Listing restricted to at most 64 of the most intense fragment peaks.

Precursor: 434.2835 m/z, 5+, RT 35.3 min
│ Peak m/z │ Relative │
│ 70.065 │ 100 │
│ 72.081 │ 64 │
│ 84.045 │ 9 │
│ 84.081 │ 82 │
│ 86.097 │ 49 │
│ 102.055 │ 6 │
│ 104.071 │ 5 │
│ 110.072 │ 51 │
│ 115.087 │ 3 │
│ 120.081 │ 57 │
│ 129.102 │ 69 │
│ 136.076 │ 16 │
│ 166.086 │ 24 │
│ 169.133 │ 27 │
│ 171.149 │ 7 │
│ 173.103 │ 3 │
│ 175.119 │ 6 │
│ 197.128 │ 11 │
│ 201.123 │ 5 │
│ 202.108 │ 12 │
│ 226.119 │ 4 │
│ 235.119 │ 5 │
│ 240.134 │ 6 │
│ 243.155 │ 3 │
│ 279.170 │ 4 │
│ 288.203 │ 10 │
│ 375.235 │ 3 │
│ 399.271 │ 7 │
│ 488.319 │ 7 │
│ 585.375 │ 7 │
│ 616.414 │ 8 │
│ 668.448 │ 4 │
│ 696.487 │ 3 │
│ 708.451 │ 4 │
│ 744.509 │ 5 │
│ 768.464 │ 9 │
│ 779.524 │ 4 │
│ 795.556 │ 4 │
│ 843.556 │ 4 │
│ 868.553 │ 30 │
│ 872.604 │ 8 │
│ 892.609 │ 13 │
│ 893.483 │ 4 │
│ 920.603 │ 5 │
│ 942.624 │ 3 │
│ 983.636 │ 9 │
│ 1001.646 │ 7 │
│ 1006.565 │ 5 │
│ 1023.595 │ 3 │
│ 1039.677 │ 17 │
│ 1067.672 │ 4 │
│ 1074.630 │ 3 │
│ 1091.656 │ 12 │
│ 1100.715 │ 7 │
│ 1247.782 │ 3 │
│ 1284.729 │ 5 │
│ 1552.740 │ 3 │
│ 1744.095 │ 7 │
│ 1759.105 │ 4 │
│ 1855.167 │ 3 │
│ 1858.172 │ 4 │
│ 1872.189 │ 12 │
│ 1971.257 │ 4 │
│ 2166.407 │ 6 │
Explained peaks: immonium P = 70.065; immonium V = 72.081; immonium E-H2O = 84.045; immonium K-NH3 = 84.081; immonium L/I = 86.097; immonium E = 102.055; immonium F = 120.081; a2 = 169.133; b2 = 197.128; y2-H2O = 201.123; y3 = 375.235; y4 = 488.319; y5 = 616.414; b6 = 708.451; y6 = 744.509; y7 = 872.604; a8 = 892.609; b8 = 920.603; y8-H2O = 983.636; y8 = 1001.646; a9 = 1039.677; b9 = 1067.672; y9 = 1100.715; y10 = 1247.782; y14 = 1744.095; y15-NH3 = 1855.167; y15 = 1872.189; y16 = 1971.257
Suggested sequence: PVVKQRVLFVEKKKIRSL (confident, 99%)
PTMs: none
Protein match: Large ribosomal subunit protein bL33m (MRPL33, O75394)
Position in protein: 48-65
Taxon: Homo sapiens

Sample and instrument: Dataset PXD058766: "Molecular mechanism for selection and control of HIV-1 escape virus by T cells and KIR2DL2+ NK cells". Organisms in this study: Homo sapiens and Human immunodeficiency virus 1. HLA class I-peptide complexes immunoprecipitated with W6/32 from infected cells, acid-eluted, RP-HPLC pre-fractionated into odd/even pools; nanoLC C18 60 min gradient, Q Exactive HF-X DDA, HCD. Sample details: strain: CD4.221-C*12:02; material: B lymphoblastoid cells; treatment: HIV-1 NL4-3 PolV472A infection; genotype: virus Pol V472A mutant; time: 3 days post infection; extract: HLA class I peptides (W6/32 immunoprecipitation); fraction: even fraction pool. No protease was used to prepare these peptides.